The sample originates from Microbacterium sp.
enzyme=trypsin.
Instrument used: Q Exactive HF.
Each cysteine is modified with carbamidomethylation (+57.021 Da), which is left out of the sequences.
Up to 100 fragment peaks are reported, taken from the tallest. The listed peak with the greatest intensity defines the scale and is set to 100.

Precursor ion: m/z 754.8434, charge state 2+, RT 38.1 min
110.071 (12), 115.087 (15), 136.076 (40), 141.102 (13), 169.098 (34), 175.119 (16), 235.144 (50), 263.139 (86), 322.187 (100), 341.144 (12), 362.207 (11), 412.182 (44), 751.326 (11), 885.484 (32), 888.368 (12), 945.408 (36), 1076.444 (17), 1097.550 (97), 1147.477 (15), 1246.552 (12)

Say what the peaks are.
110.07 (imm(H)) | 136.08 (imm(Y)) | 175.12 (y(1)) | 235.14 (a(2)) | 263.14 (b(2)) | 322.19 (y(2)) | 362.21 (b(3)) | 751.33 (y(6)) | 888.37 (y(7)) | 945.41 (y(8)) | 1076.44 (y(9)) | 1147.48 (y(10)) | 1246.55 (y(11))

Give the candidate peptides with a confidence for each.
YVVAMGHGCPDFR
Confidence: almost certain

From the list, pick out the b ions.
b2 and b3.